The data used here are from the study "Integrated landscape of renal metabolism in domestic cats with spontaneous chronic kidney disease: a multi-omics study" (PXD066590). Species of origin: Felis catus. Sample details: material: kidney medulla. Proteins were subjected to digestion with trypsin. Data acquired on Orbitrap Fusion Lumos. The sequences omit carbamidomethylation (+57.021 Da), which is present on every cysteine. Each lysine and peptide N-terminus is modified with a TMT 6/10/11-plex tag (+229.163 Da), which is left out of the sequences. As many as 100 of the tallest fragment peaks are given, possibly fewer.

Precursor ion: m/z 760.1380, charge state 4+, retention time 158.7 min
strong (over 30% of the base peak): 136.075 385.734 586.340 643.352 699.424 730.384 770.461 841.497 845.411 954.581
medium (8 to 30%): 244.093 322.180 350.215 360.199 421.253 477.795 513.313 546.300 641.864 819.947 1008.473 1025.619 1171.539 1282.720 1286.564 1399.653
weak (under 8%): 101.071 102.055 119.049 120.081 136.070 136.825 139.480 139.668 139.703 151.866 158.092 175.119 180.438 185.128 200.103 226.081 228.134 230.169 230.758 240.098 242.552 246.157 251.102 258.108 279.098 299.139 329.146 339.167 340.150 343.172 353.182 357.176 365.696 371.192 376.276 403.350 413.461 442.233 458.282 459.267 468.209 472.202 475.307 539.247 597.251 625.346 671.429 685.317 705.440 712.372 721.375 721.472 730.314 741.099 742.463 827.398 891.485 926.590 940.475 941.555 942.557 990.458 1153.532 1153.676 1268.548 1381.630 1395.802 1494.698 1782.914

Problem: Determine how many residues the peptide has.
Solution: It has 25 residues.

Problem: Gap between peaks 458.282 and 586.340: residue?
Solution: Measured gap 128.058 versus residue mass 128.059: a match to glutamine (Q).

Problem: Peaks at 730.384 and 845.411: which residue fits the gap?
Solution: The gap is 115.027, which matches aspartate (D), residue mass 115.027.

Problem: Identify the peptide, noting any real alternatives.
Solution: VEQIAAIAQELNELDYYDSPSVNAR, confident, 99%

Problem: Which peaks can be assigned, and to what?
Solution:
imm. Q	101.071
imm. E	102.055
imm. Y	136.075
y1-NH3	158.092
y1	175.119
int. IA	185.128
int. AQ	200.103
int. NE-H2O	226.081
int. LN	228.134
intact tag	230.169
int. EQ-H2O	240.098
int. NE	244.093
y2	246.157
int. DY-CO	251.102
int. EQ	258.108
int. DY	279.098
y6^2	322.180
int. AQE	329.146
int. ELN-H2O	339.167
y3-NH3	343.172
int. EQI-H2O	353.182
int. ELN	357.176
y3	360.199
y7^2	365.696
int. EQI	371.192
int. EQIA	442.233
b2	458.282
y4	459.267
int. NELD	472.202
y5	546.300
b3	586.340
y6-H2O	625.346
y6	643.352
a4	671.429
b4	699.424
y7-H2O	712.372
y7	730.384
a5	742.463
b5	770.461
y8-H2O	827.398
b6	841.497
y8	845.411
a7	926.590
b7	954.581
y9-H2O	990.458
y9	1008.473
b8	1025.619
y10-H2O	1153.532
b9	1153.676
y10	1171.539
y11-H2O	1268.548
b10	1282.720
y11	1286.564
y12-H2O	1381.630
b11	1395.802
y12	1399.653